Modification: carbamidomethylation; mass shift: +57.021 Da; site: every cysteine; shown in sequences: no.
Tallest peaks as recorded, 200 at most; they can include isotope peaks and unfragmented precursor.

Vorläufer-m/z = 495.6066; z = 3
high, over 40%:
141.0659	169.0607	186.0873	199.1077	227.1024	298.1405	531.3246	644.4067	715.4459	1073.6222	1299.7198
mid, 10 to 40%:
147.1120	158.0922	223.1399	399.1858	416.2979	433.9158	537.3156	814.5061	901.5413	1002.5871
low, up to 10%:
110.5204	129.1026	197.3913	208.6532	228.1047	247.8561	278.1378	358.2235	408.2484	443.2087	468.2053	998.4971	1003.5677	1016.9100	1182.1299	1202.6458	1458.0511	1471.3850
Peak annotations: 147.1120 (y1 +K) | 416.2979 (y3 +RL) | 208.6532 (y3^2) | 531.3246 (y4 +D) | 644.4067 (y5 +L) | 715.4459 (y6 +A) | 358.2235 (y6^2) | 814.5061 (y7 +V) | 901.5413 (y8 +S) | 1002.5871 (y9 +T) | 1073.6222 (y10 +A) | 537.3156 (y10^2) | 1202.6458 (y11 +E) | 1299.7198 (y12 +P) | 186.0873 (b2 +AN) | 129.1026 (y1-H2O) | 169.0607 (b2-NH3) | 158.0922 (a2) | 199.1077 (int(PE-CO)) | 227.1024 (int(PE)) | 298.1405 (int(PEA)) | 399.1858 (int(PEAT)) | 228.1047 (int(PE)+i)
Plausible peptides: {"ANPEATSVALDRLK": "99%"}
Chemical formula: C63H109N19O22
Share of listed intensity explained: 82%
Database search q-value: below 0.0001
From protein: Uncharacterized aminotransferase OR putativesoluble hydrogenase, small subunit (NVIE_011960, A0A060HFQ8)
Location: 365-378
Species: Nitrososphaera viennensis

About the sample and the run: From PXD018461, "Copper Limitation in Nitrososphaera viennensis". The sample was obtained from Nitrososphaera viennensis EN76. The protein sample was treated with trypsin for digestion. MS/MS acquired on Q Exactive Plus. Processing: isotope clusters collapsed and converted to charge 1; other peaks left as measured.